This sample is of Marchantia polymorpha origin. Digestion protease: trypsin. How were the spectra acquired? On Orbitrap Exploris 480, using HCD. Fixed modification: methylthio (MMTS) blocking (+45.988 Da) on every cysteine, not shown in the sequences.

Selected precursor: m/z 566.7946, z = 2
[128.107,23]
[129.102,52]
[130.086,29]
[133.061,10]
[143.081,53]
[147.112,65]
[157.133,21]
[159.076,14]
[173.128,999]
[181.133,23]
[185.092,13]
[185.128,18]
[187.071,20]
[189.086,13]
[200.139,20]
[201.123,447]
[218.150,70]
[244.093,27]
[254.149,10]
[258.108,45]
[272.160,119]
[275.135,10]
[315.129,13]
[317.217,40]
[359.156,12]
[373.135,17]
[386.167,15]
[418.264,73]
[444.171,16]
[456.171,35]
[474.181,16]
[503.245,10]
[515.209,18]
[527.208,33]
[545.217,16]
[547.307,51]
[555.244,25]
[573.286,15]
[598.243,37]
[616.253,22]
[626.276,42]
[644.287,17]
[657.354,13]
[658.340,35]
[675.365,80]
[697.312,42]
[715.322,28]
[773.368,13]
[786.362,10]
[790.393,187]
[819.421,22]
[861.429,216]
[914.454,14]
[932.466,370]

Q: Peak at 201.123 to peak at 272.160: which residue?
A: Difference 71.037, in line with alanine (A) (residue mass 71.037).

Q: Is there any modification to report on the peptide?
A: No modifications to list.

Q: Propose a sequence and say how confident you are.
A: SLAADQETVAK
Certainty: almost certain

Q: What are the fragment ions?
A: y1 147.112, y2 218.150, y3 317.217, y4 418.264, y5 547.307, y6 675.365, y7 790.393, y8 861.429, y9 932.466, b2 201.123, b3 272.160, b7 715.322, y1-H2O 129.102, y1-NH3 130.086, y2-H2O 200.139, y6-H2O 657.354, y6-NH3 658.340, y7-NH3 773.368, y9-H2O 914.454, b3-H2O 254.149, b7-H2O 697.312, a2 173.128, internal-AA 143.081, internal-LA-CO 157.133, internal-AD-CO 159.076, internal-LA 185.128, internal-AD 187.071, internal-DQ 244.093, internal-QE 258.108, internal-ADQ 315.129, internal-QET 359.156, internal-DQE 373.135, internal-AADQ 386.167, internal-ADQE 444.171, internal-DQET 474.181

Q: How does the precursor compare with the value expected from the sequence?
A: The calculated value is m/z 566.7959, and the resulting error is -2.2 ppm.

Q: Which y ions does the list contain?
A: y1, y2, y3, y4, y5, y6, y7, y8 and y9.

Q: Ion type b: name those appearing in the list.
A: b2, b3 and b7.

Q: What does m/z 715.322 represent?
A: The signal at m/z 715.322 is annotated b7: the first 7 residues (SLAADQE), charge 1+.